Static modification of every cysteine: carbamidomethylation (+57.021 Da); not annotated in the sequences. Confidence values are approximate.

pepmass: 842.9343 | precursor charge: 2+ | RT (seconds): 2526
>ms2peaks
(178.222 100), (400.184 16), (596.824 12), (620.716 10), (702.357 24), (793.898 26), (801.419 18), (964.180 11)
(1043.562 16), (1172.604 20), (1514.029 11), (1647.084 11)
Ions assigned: 400.184 is b4, 702.357 is y6, 801.419 is y7, 1043.562 is y8, 1172.604 is y9
Peptide matches:
#1 VNADIEK[+114.0429]VNQNQAK	90%
Mods: a diglycine remnant of ubiquitin on K7 | Molecular formula: C69H117N23O26 | Mass error: +0.0 ppm | Intensity explained: 34% | Cleavages seen: 5 of 13 | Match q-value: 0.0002 | Protein match: Sterol-4-alpha-carboxylate 3-dehydrogenase, decarboxylating (NSDHL, Q15738) | Position in protein: 25-38 | Species: Homo sapiens | Measured neutral mass: 1683.854 Da | Stretches of unproven order: V1-D4, N9-K14

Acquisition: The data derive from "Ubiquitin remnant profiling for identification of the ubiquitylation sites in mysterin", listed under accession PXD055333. The sample is from Homo sapiens. The sample: strain: HEK293T; material: cells; genotype: mysterin ATPase mutant (K2426A/K2775A) overexpression; extract: K-ε-GG ubiquitin remnant peptide enrichment. Proteins were cut into peptides with trypsin. The fragmentation method was HCD, and the measurements were made on Orbitrap Fusion Lumos.